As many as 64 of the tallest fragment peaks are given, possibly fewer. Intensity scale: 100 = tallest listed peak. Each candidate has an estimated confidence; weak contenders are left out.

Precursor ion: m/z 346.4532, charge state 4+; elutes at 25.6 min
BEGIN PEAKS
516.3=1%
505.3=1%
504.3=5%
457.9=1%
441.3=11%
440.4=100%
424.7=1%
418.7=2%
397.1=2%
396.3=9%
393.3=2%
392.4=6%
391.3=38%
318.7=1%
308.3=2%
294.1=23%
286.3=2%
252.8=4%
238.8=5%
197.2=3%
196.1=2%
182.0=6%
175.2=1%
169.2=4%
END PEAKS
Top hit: PVPPLPEHGGKVR
Match confidence: confident, 99%
Competing matches: -
Chemical formula: C63H103N19O16 | Error: +0.5 ppm | Cleavages seen: 3 of 12 | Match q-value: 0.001 | Peptide ends: one end was not made by the enzyme
What each peak is:
- y8++, 440.4
- y11+++, 396.3
- b2, 197.2
- b4, 391.3
- b5, 504.3
- b5++, 252.8
- a2, 169.2
- b3 or y8+++, 294.1
- b4 iso1, 392.4
- b5 iso1, 505.3

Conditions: The sample was sourced from Sus scrofa domesticus. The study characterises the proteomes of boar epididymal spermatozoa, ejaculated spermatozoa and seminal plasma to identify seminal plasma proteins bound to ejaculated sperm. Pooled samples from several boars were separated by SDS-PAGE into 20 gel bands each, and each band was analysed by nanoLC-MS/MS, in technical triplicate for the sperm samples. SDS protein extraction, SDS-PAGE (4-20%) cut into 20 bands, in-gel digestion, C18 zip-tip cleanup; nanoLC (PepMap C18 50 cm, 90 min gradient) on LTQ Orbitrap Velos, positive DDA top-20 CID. Recorded for this sample: strain: Pietrain; material: epididymal spermatozoa; health: mature fertile; fraction: gel band 14; extract: SDS extraction, SDS-PAGE in-gel tryptic digest. The sample was digested using trypsin. Acquisition details: instrument LTQ Orbitrap Velos, fragmentation CID. Fragment tolerance: 0.5 m/z.